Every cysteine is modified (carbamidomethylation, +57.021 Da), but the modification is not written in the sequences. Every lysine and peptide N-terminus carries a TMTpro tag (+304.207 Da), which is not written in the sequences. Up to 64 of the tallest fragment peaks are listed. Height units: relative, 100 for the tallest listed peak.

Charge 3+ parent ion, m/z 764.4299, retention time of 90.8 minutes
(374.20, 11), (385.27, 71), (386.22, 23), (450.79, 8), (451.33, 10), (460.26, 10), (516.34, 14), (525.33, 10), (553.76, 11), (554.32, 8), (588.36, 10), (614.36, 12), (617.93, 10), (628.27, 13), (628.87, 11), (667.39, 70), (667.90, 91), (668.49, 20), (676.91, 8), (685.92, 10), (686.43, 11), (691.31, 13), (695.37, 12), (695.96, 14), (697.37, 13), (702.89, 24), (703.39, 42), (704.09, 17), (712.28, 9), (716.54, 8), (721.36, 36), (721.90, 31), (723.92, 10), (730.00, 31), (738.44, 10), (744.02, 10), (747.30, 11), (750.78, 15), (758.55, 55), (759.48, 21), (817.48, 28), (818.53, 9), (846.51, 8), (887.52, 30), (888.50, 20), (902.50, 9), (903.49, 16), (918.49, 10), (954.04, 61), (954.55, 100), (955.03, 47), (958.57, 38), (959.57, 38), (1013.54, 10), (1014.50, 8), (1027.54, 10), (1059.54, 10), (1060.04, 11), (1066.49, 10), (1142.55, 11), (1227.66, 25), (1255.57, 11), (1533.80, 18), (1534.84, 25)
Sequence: VQTAITMGQVAEPYIPLR (prob. 90%)
Modifications: only the fixed ones
Molecular formula: C97[13C]7H172N24[15N]2O29S
Matched intensity: 32%
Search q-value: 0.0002
From protein: Uridylate kinase (pyrH, A0ABY3WJN3)
Position in protein: 117-134
Protein's organism: Streptomyces formicae
Observed mass: 2290.268 Da
Order taken from the database: V1-I5, M7-Q9, P13-I15, P16-R18
Ions assigned: y3 at 385.27; y3 13C at 386.22; b9(2+) at 617.93; b10(2+) at 667.39; b4-H2O at 686.43; b11(2+) at 703.39; b5 at 817.48; b5 13C at 818.53; y7 at 887.52; y7 13C at 888.50; b6 at 918.49; b15(2+) at 954.04; y8 at 958.57; b12 at 1533.80

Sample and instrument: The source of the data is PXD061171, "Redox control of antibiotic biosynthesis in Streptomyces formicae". The sample was taken from Streptomyces formicae. Conditions of this sample: material: whole-cell biomass; medium: SFM agar; time: 5 days growth. enzyme=trypsin. Which instrument and fragmentation? Orbitrap Eclipse and CID. Fragment m/z values are accurate only to about 0.5.